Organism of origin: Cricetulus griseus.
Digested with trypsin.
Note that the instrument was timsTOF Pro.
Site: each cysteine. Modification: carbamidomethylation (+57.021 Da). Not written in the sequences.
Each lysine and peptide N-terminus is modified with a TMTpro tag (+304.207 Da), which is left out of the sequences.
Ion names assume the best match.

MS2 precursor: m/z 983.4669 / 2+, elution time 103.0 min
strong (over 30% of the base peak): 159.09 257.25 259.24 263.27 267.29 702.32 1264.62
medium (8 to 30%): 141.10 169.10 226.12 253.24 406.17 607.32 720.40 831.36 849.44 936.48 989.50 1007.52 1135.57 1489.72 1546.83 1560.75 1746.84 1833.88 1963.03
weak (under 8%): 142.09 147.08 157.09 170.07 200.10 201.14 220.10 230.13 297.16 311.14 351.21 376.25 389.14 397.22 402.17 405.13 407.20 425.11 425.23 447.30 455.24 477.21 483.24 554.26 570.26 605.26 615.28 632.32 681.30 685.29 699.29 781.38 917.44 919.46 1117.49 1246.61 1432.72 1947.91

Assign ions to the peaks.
{"220.10": "y2", "406.17": "y3", "477.21": "y4", "605.26": "y6", "702.32": "y7", "831.36": "y8", "1117.49": "y11", "376.25": "b1", "447.30": "b2", "607.32": "b3", "720.40": "b4", "849.44": "b5", "936.48": "b6", "1007.52": "b7", "1135.57": "b8", "1264.62": "b9", "1432.72": "b11", "1489.72": "b12", "1560.75": "b13", "1746.84": "b14", "1833.88": "b15", "389.14": "y3-NH3", "685.29": "y7-NH3", "989.50": "b7-H2O", "1246.61": "b9-H2O", "141.10": "int. PA-CO", "169.10": "int. PA", "200.10": "int. AQ", "226.12": "int. PAG", "297.16": "int. PAGA", "402.17": "int. GAWS", "483.24": "int. PAGAW", "570.26": "int. PAGAWS", "159.09": "imm(W)"}

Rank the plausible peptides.
AACLESAQEPAGAWSN, probability 0.99

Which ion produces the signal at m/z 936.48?
What appears at m/z 936.48 is b6, namely the first 6 residues (AACLES), charge 1+.